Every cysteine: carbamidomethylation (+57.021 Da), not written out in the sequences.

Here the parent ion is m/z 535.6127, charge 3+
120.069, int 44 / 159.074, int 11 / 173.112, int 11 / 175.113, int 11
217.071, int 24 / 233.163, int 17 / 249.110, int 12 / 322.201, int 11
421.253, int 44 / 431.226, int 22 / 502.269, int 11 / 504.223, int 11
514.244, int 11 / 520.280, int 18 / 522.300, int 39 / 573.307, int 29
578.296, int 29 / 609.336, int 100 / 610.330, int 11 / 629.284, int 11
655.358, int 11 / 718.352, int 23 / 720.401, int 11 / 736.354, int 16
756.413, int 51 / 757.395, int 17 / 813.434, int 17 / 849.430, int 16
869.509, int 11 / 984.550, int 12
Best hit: ASTFLTDLFSTVFR (secure)
Chemical formula: C75H113N17O22
Calculated mass: 1603.8246 Da
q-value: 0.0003
Taxon: Homo sapiens
Residues the ladder does not order: A1-S2, T3-L5, T6-D7, V12-R14
Labelled peaks: 421.25 y3+ | 522.30 y4+ | 609.34 y5+ | 756.41 y6+ | 159.07 b2+ | 520.28 b5+ | 736.35 b7+ | 849.43 b8+ | 502.27 b5-H2O+ | 718.35 b7-H2O+

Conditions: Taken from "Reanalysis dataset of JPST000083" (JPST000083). Derived from Homo sapiens. The sample: strain: 414C2 induced pluripotent stem cell line; material: cells. Peptides were produced with trypsin as the protease. Data were collected on TripleTOF 5600.